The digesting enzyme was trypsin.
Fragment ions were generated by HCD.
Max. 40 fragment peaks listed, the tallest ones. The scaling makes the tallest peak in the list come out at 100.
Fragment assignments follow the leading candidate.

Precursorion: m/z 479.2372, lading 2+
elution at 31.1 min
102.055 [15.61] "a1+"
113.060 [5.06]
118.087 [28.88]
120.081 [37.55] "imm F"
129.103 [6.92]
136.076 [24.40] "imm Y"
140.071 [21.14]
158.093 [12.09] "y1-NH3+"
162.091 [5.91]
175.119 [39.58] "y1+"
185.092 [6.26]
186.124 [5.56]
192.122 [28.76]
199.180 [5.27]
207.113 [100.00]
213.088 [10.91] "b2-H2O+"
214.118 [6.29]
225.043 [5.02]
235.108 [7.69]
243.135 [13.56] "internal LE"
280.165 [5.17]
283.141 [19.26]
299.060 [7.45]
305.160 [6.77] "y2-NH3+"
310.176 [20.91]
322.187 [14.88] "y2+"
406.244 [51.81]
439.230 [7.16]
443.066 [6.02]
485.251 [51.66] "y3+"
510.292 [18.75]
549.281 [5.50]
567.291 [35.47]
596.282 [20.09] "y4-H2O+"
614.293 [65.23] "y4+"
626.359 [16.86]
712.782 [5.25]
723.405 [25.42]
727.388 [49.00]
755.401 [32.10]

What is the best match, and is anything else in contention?
1. ETLEYFR	99%

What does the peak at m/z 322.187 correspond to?
The ion at m/z 322.187 is y2+, corresponding to the last 2 residues (FR), charge 1+.

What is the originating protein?
Uncharacterized protein (CD630_23660, Q185N8), residues 38 to 44.